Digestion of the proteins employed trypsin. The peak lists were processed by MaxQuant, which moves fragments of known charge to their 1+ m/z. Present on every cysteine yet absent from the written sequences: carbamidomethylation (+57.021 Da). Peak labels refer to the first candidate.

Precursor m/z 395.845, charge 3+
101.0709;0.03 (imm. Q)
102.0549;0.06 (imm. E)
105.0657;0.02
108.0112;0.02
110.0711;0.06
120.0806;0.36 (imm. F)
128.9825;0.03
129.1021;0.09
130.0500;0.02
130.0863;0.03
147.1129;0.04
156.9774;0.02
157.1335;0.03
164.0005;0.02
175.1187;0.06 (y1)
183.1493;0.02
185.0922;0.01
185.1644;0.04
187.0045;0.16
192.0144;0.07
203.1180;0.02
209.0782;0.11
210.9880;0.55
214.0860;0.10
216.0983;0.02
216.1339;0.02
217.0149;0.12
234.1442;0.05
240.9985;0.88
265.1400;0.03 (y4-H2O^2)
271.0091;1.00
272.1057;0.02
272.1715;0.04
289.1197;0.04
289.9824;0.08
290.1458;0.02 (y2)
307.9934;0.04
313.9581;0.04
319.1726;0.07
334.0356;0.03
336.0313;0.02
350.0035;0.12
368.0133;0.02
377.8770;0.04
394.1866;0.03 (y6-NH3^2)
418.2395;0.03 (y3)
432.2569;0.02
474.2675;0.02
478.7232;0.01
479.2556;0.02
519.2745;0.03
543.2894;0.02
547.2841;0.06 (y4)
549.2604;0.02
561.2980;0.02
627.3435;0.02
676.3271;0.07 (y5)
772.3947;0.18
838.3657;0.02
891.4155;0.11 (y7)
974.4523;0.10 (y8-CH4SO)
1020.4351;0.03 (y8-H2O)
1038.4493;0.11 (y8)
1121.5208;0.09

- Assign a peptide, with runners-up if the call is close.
  FM[+15.9949]SQEEKDR
Confidence in the match: 0.99

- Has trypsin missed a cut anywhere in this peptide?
  Cleavage was missed after K7, for a total of 1.